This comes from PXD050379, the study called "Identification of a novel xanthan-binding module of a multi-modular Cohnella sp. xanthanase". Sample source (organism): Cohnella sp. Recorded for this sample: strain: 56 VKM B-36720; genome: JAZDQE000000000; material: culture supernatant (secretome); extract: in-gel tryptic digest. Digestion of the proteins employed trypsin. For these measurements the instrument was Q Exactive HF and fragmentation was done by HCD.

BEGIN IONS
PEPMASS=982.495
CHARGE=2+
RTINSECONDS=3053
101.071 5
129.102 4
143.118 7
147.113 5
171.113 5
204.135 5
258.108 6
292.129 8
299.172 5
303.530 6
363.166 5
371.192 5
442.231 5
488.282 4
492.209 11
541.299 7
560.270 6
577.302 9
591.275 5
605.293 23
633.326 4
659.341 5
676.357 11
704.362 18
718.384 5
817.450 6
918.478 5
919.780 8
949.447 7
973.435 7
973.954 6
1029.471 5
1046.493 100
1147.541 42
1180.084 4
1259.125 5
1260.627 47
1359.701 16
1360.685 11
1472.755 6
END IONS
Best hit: AYGAELVLTPGSEGMNGAVK
How sure: 99%
PTMs: none
Bonds covered: 10 of 19
Observed mass: 1962.975 Da
Residues the ladder does not order: A1-G3, G11-M15, N16-V19
Annotation:
m/z 1046.493: y11
m/z 1260.627: y13
m/z 1147.541: y12
m/z 605.293: b6
m/z 704.362: b7
m/z 1359.701: y14
m/z 492.209: b5
m/z 577.302: a6
m/z 292.129: b3
m/z 949.447: y10
m/z 143.118: internal AV-CO
m/z 817.450: b8
m/z 258.108: internal GAE
m/z 371.192: internal GAEL
m/z 147.113: y1
m/z 171.113: internal AV
m/z 1029.471: y11-NH3
m/z 363.166: b4
m/z 488.282: y5
m/z 129.102: y1-H2O